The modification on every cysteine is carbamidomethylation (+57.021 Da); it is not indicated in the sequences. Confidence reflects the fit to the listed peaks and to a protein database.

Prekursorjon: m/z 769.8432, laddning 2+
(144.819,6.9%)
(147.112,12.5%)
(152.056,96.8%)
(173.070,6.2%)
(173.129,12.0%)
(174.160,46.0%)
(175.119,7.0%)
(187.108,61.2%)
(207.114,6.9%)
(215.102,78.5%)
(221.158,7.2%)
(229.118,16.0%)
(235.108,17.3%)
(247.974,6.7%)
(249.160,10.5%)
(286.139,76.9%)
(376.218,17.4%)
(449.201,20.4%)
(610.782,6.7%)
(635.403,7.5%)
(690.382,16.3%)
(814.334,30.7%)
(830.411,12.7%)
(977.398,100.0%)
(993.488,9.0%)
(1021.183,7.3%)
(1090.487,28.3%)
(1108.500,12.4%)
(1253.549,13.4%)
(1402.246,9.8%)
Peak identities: 147.112 y1; 376.218 y4; 814.334 y7; 977.398 y8; 1090.487 y9; 1253.549 y10; 215.102 b2; 286.139 b3; 449.201 b4; 187.108 a2; 207.114 internal AY-CO; 235.108 internal AY
Candidate sequences:
* DVAYLYCYDTGAK (99%)
Mods: only the fixed ones | Elemental formula: C69H99N15O23S | Error: -2.6 ppm | Explained intensity: 61% | Backbone bonds with an ion: 7 of 12 | Protein match: AAA+ ATPase domain-containing protein (ppgn-1, G5EDB6) | Protein positions: 163-175 | Measured neutral mass: 1537.672 Da | Order taken from the database: D1-V2, C7-D9, T10-A12

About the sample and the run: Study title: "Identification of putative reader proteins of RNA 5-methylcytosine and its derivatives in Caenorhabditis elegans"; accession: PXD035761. Source organism: Caenorhabditis elegans. Sample details: material: whole worm lysate, RNA bait pulldown; time: gravid adult; medium: NGM plates with E. coli HB101. The digesting enzyme was trypsin. Instrument for these spectra: Q Exactive. Processing: isotope clusters collapsed and converted to charge 1; other peaks left as measured.